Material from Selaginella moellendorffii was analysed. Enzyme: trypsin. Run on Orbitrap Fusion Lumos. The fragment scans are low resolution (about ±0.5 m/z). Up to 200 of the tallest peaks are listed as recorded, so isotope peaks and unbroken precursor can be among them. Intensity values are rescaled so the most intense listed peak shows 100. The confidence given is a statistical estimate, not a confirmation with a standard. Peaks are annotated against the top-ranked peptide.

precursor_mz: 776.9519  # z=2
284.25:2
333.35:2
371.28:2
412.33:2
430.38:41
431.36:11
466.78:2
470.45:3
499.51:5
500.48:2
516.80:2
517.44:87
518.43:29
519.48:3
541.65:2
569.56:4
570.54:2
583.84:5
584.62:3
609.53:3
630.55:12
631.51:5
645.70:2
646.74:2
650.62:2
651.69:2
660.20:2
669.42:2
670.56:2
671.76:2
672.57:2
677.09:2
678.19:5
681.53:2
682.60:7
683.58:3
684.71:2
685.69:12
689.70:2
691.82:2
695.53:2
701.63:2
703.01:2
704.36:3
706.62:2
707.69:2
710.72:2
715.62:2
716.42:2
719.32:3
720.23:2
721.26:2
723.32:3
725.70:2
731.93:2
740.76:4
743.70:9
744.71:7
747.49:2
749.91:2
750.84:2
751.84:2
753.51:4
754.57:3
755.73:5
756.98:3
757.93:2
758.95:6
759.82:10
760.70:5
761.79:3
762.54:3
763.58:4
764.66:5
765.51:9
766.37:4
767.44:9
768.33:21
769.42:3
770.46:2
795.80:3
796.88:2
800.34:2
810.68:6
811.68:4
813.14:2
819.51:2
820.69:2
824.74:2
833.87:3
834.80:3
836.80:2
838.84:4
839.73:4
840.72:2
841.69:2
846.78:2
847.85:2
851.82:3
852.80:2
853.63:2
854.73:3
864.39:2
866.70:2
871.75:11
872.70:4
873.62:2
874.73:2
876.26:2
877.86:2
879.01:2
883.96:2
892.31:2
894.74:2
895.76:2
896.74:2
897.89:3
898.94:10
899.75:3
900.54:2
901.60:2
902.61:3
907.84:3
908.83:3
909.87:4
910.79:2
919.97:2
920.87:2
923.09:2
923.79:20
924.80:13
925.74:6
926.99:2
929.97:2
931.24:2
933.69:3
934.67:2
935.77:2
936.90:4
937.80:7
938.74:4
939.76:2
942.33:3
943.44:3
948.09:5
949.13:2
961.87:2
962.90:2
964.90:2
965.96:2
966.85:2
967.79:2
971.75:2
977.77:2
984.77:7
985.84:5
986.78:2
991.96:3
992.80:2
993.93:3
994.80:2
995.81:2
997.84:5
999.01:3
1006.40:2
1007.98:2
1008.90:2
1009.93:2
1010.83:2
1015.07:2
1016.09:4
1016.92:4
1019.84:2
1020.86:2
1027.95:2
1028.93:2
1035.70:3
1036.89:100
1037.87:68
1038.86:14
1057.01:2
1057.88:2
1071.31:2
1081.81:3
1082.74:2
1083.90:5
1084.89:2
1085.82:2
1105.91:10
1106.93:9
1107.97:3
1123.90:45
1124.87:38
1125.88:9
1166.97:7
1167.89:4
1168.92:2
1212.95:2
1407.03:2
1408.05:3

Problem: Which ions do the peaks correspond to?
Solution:
ion	m/z
y3	333.35
y4	430.38
y4 iso1	431.36
b5	470.45
y5	517.44
y5 iso1	518.43
b6	569.56
b6 iso1	570.54
y6	630.55
y6 iso1	631.51
b7	682.60
b7 iso1	683.58
y7	743.70
parent-H2O^2	768.33
b8	810.68
b8 iso1	811.68
y8	871.75
y8 iso1	872.70
b9	923.79
b9 iso1	924.80
y9	984.77
y9 iso1	985.84
b10-NH3	1019.84
b10-NH3 iso1	1020.86
b10	1036.89
b10 iso1	1037.87
y10	1083.90
y10 iso1	1084.89
b11-H2O	1105.91
b11	1123.90
b11 iso1	1124.87

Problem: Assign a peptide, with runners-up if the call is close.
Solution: VVAAEVLQLLSPGEK
Estimated probability: 99%